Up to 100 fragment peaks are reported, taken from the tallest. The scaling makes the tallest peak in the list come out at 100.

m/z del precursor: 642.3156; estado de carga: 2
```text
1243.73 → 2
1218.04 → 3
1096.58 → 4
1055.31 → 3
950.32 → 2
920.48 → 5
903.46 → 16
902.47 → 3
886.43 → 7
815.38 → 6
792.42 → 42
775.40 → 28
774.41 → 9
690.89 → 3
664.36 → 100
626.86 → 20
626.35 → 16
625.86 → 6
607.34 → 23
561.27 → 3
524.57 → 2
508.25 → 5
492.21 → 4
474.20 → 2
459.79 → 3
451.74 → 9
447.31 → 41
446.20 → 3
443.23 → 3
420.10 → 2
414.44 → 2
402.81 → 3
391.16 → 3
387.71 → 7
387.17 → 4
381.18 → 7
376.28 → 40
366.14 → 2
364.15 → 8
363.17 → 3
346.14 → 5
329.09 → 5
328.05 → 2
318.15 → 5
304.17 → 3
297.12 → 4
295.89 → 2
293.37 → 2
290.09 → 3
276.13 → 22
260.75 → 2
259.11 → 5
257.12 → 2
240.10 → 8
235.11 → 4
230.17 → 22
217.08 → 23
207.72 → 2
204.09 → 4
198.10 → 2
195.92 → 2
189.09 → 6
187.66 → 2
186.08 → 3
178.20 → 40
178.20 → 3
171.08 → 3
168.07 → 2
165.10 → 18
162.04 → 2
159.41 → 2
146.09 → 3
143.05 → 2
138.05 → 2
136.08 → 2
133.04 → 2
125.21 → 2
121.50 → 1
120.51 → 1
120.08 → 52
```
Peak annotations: 120.08 immonium F, 133.04 immonium C(cam), 189.09 a2, 217.08 b2, 230.17 cleaved tag, 257.12 int QQ, 276.13 int FQ, 346.14 b3-H2O, 364.15 b3, 376.28 y1, 391.16 int DFQ, 447.31 y2, 474.20 b4-H2O, 492.21 b4, 607.34 y3, 664.36 y4, 775.40 y5-NH3, 792.42 y5, 903.46 y6-NH3, 920.48 y6
Best hit: TDFQQGC[+57.0215]AK[+229.1629]
Confidence: 99%
Mods: carbamidomethylation on C7 and a TMT 6/10/11-plex tag on K9; Elemental formula: C51[13C]4H87N14[15N]O18S; Backbone bonds with an ion: 7 of 8; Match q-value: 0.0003; Protein: Persulfide dioxygenase ETHE1, mitochondrial (Ethe1, Q9DCM0); Protein positions: 164-172; Protein's organism: Mus musculus

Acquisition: Taxonomy: Mus musculus. Conditions of this sample: run type: fraction series; material: liver; genotype: Hlcs floxed; time: 24 h fasted; tmt mix: eGFP-injected control and iCre-injected Hlcs liver knockout; fraction: 6. The proteins were cleaved with trypsin. Peptides were fragmented with HCD and the spectra were recorded on Orbitrap Fusion Lumos.